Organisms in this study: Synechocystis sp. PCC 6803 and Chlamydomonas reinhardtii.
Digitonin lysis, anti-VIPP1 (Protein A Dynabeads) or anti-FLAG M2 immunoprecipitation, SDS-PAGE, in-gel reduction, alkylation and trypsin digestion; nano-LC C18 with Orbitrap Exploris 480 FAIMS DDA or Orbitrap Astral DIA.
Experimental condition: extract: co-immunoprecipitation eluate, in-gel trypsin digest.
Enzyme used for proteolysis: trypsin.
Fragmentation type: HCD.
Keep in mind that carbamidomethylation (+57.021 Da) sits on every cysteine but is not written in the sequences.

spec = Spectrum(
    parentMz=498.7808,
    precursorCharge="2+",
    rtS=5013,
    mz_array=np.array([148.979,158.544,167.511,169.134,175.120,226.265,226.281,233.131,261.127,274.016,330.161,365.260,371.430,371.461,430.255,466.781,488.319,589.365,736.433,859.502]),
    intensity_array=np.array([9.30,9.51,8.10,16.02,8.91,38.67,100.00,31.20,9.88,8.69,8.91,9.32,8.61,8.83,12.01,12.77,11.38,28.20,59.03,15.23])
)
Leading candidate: M[Oxidation]LFTLSLR (prob. 99%)
PTMs: oxidation on M1 | Chemical formula: C45H77N11O12S | Error: -0.3 ppm | Matched intensity: 39% | Bonds covered: 4 of 7 | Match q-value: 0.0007 | Protein: Acyl-coenzyme A oxidase (CHLRE_05g232002v5, A0A2K3DRX6) | Protein's organism: Chlamydomonas reinhardtii | Measured neutral mass: 995.547 Da | Stretches of unproven order: M1-L2, L5-L7
Annotated peaks:
mz,ion
175.120,y1
233.131,a2
261.127,b2
466.781,p-CH4SO++
488.319,y4
589.365,y5
736.433,y6